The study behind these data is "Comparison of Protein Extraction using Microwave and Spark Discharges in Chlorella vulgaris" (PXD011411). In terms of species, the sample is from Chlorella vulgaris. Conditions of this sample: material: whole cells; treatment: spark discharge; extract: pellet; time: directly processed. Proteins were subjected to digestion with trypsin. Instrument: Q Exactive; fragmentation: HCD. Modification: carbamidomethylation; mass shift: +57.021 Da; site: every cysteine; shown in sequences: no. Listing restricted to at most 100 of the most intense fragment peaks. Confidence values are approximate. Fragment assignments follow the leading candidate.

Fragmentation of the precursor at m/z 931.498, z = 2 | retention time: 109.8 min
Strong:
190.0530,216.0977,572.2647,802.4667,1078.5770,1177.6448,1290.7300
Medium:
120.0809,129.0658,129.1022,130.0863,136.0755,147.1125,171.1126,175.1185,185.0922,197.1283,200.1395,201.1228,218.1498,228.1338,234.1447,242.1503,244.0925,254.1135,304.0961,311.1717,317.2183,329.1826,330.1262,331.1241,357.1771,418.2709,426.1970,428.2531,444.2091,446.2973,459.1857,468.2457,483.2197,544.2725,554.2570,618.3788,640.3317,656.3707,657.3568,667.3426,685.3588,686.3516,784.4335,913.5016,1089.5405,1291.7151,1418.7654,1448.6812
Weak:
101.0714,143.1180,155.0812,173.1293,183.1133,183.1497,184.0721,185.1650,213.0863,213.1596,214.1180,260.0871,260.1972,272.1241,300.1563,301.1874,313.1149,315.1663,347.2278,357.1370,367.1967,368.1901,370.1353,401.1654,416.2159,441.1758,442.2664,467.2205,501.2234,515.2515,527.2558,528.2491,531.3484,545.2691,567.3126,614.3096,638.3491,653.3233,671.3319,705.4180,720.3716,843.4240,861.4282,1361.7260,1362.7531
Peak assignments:
y1+: 147.1125
y2+: 218.1498
y3+: 317.2183
y4+: 418.2709
y5+: 531.3484
y6+: 618.3788
y7+: 705.4180
y8+: 802.4667
y10+: 1078.5770
y11+: 1177.6448
y12+: 1290.7300
b2+: 171.1126
b3+: 242.1503
b4+: 357.1771
b5+: 444.2091
b6+: 501.2234
b7+: 572.2647
b8+: 685.3588
y1-H2O+: 129.1022
y1-NH3+: 130.0863
y2-H2O+: 200.1395
y2-NH3+: 201.1228
y9-H2O+: 913.5016
b5-H2O+: 426.1970
b6-H2O+: 483.2197
b7-H2O+: 554.2570
b8-H2O+: 667.3426
a2+: 143.1180
a4+: 329.1826
a5+: 416.2159
a7+: 544.2725
a8+: 657.3568
GA-CO internal: 101.0714
GA internal: 129.0658
PS internal: 185.0922
LV-CO internal: 185.1650
LV internal: 213.1596
SGA internal: 216.0977
GAD internal: 244.0925
PSS-H2O internal: 254.1135
DSG internal: 260.0871
PSS internal: 272.1241
GADS internal: 331.1241
EPSS internal: 401.1654
imm F: 120.0809
Proposed sequence: LGADSGALVFEPSSLTVAK
Match confidence: very strong
Alternative assignments: none
Modifications: none
Chemical formula: C83H136N20O28
Share of listed intensity explained: 64%
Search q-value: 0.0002
Source protein: Plastocyanin (D9Q98_004717, A0A9D4YXS7)
Species: Chlorella vulgaris
Order not shown by the fragments: L1-G2, F10-E11